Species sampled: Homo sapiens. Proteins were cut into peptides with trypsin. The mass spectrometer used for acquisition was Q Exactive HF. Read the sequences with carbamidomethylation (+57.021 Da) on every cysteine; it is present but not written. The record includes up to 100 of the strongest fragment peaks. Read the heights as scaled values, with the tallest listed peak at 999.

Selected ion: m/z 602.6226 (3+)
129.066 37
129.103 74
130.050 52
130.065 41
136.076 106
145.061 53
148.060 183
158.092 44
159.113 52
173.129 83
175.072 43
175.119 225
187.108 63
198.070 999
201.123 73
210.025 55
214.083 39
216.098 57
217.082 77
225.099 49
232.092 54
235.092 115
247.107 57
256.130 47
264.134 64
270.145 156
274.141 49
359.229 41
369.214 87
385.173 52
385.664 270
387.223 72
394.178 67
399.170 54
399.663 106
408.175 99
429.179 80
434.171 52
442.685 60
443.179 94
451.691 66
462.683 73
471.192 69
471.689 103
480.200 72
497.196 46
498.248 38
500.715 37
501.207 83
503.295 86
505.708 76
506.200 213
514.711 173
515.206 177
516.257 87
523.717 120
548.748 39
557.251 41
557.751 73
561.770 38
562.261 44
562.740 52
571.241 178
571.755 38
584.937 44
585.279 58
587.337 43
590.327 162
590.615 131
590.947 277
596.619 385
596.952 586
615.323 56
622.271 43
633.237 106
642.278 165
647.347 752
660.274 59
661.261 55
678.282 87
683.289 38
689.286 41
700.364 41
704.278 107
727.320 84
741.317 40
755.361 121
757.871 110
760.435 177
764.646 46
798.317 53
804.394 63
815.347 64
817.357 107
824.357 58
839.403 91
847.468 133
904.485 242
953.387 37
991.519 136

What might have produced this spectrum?
QYDRDHSGSLGSSQLR
Certainty: near certain, 99%

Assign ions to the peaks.
* 647.347 = y6
* 596.952 = precursor-NH3(3+)
* 596.619 = precursor-H2O(3+)
* 904.485 = y9
* 175.119 = y1
* 515.206 = b9-NH3(2+)
* 760.435 = y7
* 514.711 = b9-H2O(2+)
* 590.327 = y5
* 991.519 = y10
* 847.468 = y8
* 523.717 = b9(2+)
* 757.871 = y14(2+)
* 399.663 = b6-NH3(2+)
* 136.076 = Y immonium
* 471.689 = b8-NH3(2+)
* 408.175 = b6(2+)
* 443.179 = b7-NH3(2+)
* 839.403 = y15(2+)
* 678.282 = b5
* 503.295 = y4
* 173.129 = int. SL-CO
* 201.123 = int. SL
* 480.200 = b8(2+)
* 471.192 = b8-H2O(2+)
* 451.691 = b7(2+)
* 264.134 = a2
* 815.347 = b6
* 442.685 = b7-H2O(2+)
* 660.274 = b5-H2O
* 216.098 = int. SQ
* 661.261 = b5-NH3
* 232.092 = int. SGS
* 399.170 = b6-H2O(2+)
* 798.317 = b6-NH3
* 145.061 = int. SG
* 225.099 = int. HS
* 158.092 = y1-NH3
* 175.072 = int. SS
* 700.364 = y13(2+)
* 214.083 = int. SGS-H2O
* 571.755 = b10-NH3(2+)

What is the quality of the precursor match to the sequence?
Calc. m/z 602.6224, error +0.4 ppm.